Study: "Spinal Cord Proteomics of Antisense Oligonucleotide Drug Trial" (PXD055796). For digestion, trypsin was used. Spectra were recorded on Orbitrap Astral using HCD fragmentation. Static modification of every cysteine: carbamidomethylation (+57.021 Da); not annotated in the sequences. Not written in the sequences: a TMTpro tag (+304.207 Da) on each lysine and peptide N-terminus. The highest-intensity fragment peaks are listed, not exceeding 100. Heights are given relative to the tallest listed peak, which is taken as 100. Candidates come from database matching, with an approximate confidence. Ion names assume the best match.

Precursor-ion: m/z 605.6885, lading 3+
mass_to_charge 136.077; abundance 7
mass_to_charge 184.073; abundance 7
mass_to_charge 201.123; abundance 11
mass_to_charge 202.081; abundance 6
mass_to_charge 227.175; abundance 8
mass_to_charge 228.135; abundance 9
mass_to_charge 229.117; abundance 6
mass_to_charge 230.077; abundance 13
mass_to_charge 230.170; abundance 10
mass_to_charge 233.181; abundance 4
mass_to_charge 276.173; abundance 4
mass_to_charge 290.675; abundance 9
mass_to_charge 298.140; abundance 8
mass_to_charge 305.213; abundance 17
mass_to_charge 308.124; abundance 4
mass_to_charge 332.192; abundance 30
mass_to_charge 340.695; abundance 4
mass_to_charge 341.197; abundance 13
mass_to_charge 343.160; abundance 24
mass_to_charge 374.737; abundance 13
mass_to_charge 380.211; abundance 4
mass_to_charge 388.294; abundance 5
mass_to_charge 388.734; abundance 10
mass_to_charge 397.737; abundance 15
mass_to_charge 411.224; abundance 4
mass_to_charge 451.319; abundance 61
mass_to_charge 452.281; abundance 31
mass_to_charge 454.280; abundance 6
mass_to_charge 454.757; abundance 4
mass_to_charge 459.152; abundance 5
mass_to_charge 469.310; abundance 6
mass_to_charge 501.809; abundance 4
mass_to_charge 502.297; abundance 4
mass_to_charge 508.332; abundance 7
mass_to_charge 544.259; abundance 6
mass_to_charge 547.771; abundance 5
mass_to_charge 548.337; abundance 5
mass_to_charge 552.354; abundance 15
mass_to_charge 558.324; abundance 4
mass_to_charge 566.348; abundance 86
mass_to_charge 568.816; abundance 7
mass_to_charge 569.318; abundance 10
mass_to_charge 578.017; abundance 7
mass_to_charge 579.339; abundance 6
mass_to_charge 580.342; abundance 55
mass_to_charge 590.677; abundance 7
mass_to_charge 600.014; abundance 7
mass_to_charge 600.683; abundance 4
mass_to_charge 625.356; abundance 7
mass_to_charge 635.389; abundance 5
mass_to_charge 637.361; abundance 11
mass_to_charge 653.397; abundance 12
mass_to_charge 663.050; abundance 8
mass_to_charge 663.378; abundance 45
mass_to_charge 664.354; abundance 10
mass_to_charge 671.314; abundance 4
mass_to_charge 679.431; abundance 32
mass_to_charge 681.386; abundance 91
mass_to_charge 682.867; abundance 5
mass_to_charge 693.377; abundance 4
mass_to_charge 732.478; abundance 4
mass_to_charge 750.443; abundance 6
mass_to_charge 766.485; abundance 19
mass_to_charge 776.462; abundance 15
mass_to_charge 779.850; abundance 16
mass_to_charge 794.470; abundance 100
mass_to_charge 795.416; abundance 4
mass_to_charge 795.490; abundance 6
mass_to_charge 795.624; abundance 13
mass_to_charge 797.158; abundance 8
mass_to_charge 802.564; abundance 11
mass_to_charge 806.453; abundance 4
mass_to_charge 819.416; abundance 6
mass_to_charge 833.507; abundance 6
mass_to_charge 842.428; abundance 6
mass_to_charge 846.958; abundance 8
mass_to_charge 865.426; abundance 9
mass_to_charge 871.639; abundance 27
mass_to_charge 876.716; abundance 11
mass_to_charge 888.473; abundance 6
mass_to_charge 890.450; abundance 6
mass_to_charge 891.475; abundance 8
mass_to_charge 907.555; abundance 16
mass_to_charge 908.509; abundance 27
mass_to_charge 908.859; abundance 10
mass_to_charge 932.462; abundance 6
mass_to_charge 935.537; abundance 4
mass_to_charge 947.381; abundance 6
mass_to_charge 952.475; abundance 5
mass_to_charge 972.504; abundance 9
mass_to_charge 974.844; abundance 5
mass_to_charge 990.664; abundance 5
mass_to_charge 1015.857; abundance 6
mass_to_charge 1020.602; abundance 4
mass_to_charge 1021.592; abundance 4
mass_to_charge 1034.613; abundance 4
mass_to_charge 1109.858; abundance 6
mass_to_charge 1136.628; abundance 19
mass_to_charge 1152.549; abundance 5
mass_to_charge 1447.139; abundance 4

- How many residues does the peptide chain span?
  Peptide length = 10 residues.

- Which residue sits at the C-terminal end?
  Residue: lysine (K).

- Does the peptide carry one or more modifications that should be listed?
  Nope.

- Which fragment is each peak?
  - 451.319: y1+ +K
- 566.348: y2+ +D
- 679.431: y3+ +L
- 397.737: y4++ +D
- 908.509: y5+ +N
- 454.757: y5++
- 452.281: b1+ +F
- 580.342: b2+ +Q
- 681.386: b3+ +T
- 794.470: b4+ +L
- 907.555: b5+ +I
- 1021.592: b6+ +N
- 1136.628: b7+ +D
- 548.337: y2-H2O+
- 388.734: y4-H2O++
- 891.475: y5-NH3+
- 502.297: y6-H2O++
- 663.378: b3-H2O+
- 664.354: b3-NH3+
- 776.462: b4-H2O+
- 552.354: a2+
- 653.397: a3+
- 600.014: prec-NH3+++
- 201.123: DL-CO internal
- 202.081: ND-CO internal
- 227.175: LI internal
- 228.135: IN internal
- 229.117: DL internal
- 230.077: ND internal
- 343.160: IND internal
- 305.213: tag ion

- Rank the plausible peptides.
  FQTLINDLDK
Confidence in the match: firm

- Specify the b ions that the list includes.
  b1, b2, b3, b4, b5, b6 and b7.

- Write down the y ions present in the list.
  y1, y2, y3, y4 and y5.